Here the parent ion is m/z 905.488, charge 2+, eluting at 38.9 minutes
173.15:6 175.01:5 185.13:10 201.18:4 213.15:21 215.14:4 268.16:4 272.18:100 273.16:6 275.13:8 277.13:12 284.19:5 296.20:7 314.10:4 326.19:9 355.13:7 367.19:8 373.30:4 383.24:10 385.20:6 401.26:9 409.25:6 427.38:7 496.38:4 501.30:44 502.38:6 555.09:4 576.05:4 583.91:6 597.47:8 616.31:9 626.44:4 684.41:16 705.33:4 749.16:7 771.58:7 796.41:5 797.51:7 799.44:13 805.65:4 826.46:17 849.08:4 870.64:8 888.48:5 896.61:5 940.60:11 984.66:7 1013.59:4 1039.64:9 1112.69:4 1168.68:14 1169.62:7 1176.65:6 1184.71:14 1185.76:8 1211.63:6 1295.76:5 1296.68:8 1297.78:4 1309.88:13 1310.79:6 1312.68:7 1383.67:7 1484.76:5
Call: IVITAQGNTLDSPLDPR (0.99)
Mods: none; Chemical formula: C78H132N22O27; Intensity explained: 43%; Cleavages seen: 12 of 16; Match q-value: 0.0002; From protein: MTH1175-like domain family protein (DVU_2108, Q72A89); Location: 3-19; Protein's organism: Nitratidesulfovibrio vulgaris
Identified fragments: 175.01: y1 +R, 272.18: y2 +P, 597.47: y5 +PLD, 684.41: y6 +S, 799.44: y7 +D, 1013.59: y9 +TL, 1184.71: y11 +GN, 1312.68: y12 +Q, 1383.67: y13 +A, 1484.76: y14 +T, 849.08: y16(2+) +VI, 213.15: b2 +IV, 326.19: b3 +I, 427.38: b4 +T, 626.44: b6 +AQ, 797.51: b8 +GN, 409.25: b4-H2O, 185.13: a2, 870.64: a9, 896.61: precursor-H2O(2+)

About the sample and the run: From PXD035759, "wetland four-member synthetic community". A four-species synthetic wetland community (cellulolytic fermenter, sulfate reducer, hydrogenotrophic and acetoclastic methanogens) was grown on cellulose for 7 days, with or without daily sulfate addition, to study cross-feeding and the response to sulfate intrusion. Conditions of this sample: organism: Ruminiclostridium cellulolyticum + Desulfovibrio vulgaris + Methanospirillum hungatei + Methanosaeta concilii; strain: H10 + Hildenborough + JF-1 + GP6; material: cells (quad-culture cell pellet); medium: modified VM medium with 10 g/L cellulose. Proteins were subjected to digestion with trypsin. Fragmentation: HCD; instrument: LTQ Orbitrap Elite. Fragment m/z values are accurate only to about 0.5.